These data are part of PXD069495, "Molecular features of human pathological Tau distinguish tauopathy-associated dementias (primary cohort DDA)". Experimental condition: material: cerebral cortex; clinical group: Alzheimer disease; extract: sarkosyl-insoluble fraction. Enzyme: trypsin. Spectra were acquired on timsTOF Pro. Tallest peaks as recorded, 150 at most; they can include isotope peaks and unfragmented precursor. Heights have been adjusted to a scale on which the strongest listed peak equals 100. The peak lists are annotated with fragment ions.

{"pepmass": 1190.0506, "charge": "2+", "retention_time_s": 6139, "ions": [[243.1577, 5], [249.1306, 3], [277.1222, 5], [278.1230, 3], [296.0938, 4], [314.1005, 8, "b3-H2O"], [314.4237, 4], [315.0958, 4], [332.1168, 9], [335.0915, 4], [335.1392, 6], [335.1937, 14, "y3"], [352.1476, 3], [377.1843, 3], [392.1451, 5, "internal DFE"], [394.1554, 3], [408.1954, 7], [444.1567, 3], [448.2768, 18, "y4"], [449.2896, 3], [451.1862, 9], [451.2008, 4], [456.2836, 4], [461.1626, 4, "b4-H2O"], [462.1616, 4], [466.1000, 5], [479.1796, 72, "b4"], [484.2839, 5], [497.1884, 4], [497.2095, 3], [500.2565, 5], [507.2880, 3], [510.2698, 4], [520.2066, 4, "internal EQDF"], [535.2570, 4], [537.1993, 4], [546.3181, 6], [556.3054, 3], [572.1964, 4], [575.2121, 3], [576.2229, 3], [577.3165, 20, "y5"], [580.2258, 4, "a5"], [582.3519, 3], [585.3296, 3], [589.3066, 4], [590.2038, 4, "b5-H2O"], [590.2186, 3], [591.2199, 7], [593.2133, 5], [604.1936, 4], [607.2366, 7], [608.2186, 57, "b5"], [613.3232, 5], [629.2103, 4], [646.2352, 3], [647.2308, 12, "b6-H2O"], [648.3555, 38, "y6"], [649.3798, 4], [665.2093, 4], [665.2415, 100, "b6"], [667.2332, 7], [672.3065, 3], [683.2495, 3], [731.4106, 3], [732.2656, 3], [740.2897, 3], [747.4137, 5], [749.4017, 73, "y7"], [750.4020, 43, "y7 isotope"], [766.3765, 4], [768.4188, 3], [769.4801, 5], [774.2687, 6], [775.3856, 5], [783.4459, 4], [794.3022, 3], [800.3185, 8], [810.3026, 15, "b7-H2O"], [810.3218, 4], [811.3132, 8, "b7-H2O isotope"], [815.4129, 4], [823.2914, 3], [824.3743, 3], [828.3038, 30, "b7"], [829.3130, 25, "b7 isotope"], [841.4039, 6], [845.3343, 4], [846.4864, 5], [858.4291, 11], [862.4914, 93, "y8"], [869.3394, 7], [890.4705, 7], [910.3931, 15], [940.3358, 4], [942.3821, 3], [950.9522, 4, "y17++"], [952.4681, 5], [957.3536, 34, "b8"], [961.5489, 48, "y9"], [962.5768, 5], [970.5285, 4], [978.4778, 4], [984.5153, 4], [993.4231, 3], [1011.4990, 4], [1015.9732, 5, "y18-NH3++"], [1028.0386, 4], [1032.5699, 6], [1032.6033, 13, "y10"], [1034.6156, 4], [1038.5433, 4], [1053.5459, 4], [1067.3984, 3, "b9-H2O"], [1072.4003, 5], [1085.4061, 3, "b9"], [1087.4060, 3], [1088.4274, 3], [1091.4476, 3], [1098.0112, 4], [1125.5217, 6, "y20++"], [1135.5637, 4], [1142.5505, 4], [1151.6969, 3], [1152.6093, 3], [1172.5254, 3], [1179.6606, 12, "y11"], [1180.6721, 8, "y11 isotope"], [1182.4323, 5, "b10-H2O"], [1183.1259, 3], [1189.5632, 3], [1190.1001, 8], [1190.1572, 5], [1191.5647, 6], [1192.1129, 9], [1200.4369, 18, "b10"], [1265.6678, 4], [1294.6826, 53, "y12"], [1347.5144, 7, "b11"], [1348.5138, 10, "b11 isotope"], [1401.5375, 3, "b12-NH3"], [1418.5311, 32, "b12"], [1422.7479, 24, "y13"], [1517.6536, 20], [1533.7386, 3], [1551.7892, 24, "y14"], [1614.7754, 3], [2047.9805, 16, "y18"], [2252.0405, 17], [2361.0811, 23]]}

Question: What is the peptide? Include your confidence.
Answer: [Acetyl]-SSDFEGYEQDFAVLTAEITSK
Confidence in the match: 0.99

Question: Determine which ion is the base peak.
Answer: The peak at m/z 665.2415 comes from b6, that is, the first 6 residues (SSDFEG), charge 1+.